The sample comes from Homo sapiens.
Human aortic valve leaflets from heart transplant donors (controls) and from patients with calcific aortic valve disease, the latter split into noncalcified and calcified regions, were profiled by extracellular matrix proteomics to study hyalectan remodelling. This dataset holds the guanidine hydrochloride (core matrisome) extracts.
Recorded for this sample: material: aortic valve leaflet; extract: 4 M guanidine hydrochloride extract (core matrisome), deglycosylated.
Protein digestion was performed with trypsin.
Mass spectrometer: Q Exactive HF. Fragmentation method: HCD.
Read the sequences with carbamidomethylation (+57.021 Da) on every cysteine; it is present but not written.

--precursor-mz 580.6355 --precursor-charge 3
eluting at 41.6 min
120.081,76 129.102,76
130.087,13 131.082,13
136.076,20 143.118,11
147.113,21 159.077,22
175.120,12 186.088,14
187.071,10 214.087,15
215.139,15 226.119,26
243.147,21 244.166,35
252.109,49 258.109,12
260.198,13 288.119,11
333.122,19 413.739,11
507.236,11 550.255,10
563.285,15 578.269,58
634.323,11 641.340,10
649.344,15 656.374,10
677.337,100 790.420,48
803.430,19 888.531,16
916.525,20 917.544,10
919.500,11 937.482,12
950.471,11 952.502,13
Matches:
* HNPTGAVLFM[Oxidation]GQINKP | 0.99
Modifications: oxidation on M10
Molecular formula: C77H122N22O22S
Theoretical neutral mass: 1738.8825 Da
Measured neutral mass: 1738.885 Da
Order not shown by the fragments: H1-N2, P3-G5, G11-N14, K15-P16
Annotation: y2 +KP at 244.166 | y6 at 656.374 | y8 +FM[Oxidation] at 950.471 | b2 +HN at 252.109 | b5 +PTG at 507.236 | b6 +A at 578.269 | b7 +V at 677.337 | b8 +L at 790.420 | b9 +F at 937.482 | a7 at 649.344 | int(TG-28) at 131.082 | int(TG) at 159.077 | int(GQ) at 186.088 | int(NK) at 243.147 | int(M[Oxidation]GQ) at 333.122 | immonium F at 120.081